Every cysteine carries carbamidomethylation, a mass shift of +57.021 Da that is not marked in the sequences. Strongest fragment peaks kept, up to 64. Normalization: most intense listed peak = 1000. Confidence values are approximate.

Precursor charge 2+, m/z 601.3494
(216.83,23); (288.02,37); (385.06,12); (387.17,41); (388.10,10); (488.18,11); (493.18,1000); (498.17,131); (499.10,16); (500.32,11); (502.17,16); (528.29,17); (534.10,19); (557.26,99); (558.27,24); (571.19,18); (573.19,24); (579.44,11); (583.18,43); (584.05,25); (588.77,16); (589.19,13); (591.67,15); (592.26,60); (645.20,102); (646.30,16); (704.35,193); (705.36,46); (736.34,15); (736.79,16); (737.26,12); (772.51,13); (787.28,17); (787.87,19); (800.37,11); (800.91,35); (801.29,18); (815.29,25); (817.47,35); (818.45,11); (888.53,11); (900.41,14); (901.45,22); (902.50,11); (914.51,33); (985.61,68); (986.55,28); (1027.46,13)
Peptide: TDPALFGLVLR, probability 0.99
Modified residues: none; Elemental formula: C56H92N14O15; Calculated monoisotopic mass: 1200.6867 Da; Explained intensity: 80%; Bond coverage: 6 of 10; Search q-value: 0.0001
Matched peaks: y2 288.02 | y3 387.17 | y5 557.26 | y6 704.35 | y7 817.47 | y9 985.61 | y9^2 493.18 | b5 498.17 | b6 645.20 | b8 815.29 | b9 914.51 | prec-H2O^2 592.26 | y3 M+1 388.10 | b5 M+1 499.10 | y5 M+1 558.27 | b6 M+1 646.30 | y6 M+1 705.36 | y7 M+1 818.45 | y9 M+1 986.55

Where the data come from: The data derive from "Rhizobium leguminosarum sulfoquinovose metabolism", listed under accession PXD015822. The sample was prepared from Rhizobium cf. leguminosarum. Conditions of this sample: material: whole cell lysate; treatment: sulfoquinovose. Proteins were digested with trypsin. Acquisition details: instrument LTQ Orbitrap Elite, fragmentation CID. Fragments were measured at unit resolution, so match them within 0.5 m/z.